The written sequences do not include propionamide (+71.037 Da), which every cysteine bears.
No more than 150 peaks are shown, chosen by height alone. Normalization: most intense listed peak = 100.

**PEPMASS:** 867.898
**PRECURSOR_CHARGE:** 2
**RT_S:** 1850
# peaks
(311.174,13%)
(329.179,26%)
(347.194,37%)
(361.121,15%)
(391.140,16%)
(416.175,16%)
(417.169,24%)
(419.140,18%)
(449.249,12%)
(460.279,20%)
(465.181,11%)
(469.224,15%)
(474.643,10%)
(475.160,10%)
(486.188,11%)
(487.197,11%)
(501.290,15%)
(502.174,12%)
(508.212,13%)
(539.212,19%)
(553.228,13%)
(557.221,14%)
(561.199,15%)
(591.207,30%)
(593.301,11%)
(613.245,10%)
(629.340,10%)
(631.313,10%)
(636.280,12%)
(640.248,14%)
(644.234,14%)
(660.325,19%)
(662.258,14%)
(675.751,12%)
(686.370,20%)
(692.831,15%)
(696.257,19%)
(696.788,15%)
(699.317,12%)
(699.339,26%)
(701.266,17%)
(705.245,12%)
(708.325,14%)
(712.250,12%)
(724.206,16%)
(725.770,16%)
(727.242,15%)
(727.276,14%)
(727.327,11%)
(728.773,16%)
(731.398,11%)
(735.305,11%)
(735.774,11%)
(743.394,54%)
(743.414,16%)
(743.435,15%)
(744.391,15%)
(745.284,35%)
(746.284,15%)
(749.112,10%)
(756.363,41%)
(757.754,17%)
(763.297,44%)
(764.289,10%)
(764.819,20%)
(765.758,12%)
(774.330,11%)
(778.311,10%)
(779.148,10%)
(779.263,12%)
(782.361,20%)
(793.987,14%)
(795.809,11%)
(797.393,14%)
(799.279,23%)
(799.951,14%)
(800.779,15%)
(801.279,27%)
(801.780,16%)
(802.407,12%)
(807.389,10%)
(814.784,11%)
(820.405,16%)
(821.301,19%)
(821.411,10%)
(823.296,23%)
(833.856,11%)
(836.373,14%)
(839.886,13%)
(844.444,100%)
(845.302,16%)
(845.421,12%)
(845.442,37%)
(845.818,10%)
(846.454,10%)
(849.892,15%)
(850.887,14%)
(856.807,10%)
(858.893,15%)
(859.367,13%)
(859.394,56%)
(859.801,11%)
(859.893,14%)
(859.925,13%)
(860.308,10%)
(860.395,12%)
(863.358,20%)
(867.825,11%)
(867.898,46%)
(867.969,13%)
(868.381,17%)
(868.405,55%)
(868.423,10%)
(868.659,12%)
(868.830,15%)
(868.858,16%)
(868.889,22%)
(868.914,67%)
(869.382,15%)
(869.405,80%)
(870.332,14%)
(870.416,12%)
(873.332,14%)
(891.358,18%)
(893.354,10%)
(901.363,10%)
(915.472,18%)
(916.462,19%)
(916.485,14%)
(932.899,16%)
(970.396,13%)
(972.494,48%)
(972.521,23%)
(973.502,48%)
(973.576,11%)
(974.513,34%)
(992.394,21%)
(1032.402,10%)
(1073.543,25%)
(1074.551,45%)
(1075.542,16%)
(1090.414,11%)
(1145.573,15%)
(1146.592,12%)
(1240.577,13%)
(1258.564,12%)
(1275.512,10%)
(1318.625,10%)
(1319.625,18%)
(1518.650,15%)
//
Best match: ATEDCATGATGPELEAK
Conf.: confident, 99%
Intensity explained: 35% | Cleavages seen: 10 of 16 | From protein: Paralemmin-3 (PALM3, A6NDB9) | Position in protein: 227-243 | Organism: Homo sapiens
Fragment matches: 844.444 y8, 859.394 precursor-NH3++, 868.405 precursor++ M+1, 743.394 y7, 972.494 y10, 973.502 y10 M+1, 867.898 precursor++, 763.297 b7, 347.194 y3, 845.442 y8 M+1, 745.284 b7-H2O, 974.513 y10 M+2, 591.207 b5, 329.179 y3-H2O, 1073.543 y11, 417.169 b4, 992.394 b10, 686.370 y6, 460.279 y4, 863.358 a9, 891.358 b9, 915.472 y9, 746.284 b7-H2O M+1, 361.121 int DCA, 744.391 y7 M+1, 858.893 precursor-H2O++, 873.332 b9-H2O, 644.234 b6-H2O, 662.258 b6, 708.325 y14-H2O++, 859.893 precursor-NH3++ M+1, 860.395 precursor-NH3++ M+2, 1318.625 y13, 1275.512 b13

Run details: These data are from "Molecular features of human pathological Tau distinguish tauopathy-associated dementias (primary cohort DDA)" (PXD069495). Source species: Homo sapiens. Sample conditions: material: cerebral cortex; clinical group: chronic traumatic encephalopathy; extract: sarkosyl-insoluble fraction. The proteins had been digested by trypsin. Instrument | timsTOF Pro.